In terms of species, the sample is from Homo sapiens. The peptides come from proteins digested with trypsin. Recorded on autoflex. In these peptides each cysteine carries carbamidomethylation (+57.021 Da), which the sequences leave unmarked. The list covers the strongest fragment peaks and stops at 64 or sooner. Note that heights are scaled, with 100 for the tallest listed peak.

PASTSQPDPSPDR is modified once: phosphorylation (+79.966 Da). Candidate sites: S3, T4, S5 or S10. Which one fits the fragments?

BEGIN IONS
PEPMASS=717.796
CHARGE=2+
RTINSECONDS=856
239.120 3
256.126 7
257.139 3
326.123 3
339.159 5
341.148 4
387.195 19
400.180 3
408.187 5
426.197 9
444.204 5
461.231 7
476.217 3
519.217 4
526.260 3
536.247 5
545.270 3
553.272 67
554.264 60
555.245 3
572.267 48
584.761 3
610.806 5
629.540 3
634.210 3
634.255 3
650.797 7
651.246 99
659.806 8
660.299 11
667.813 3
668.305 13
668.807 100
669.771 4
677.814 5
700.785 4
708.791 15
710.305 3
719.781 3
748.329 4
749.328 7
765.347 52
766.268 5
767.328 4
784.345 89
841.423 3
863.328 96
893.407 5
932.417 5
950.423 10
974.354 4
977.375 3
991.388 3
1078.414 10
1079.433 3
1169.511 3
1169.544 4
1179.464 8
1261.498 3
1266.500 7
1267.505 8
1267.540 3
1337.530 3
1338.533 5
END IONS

Site assignment: S10 (PASTSQPDPS[+79.9663]PDR). The modification must be on S10, not on S5, to fit y5 at 651.246, b8 at 784.345 and y7 at 863.328. What is seen for y5 at 651.246, b8 at 784.345 and y7 at 863.328 fits S10 and does not fit T4. The ion evidence from y5 at 651.246, b8 at 784.345 and y7 at 863.328 matches a modified S10 and not a modification on S3.

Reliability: 99%
Assignments: y3 (387.20), y5 (651.25), y6 (766.27), y7 (863.33), y8 (991.39), y9 (1078.41), y10 (1179.46), y11 (1266.50), y12 (1337.53), b3 (256.13), b5 (444.20), b6 (572.27), b8 (784.35), y5-H3PO4 (553.27), y5-NH3 (634.21), y6-H3PO4 (668.31), y7-H3PO4 (765.35), y8-H3PO4 (893.41), y8-NH3 (974.35), y11-H3PO4 2+ (584.76), b4-H2O (339.16), b5-H2O (426.20), b6-H2O (554.26), b6-NH3 (555.25), b8-NH3 (767.33), b10-H3PO4 (950.42), precursor-H3PO4 2+ (668.81), precursor-H2O 2+ (708.79), y11 isotope (1267.51)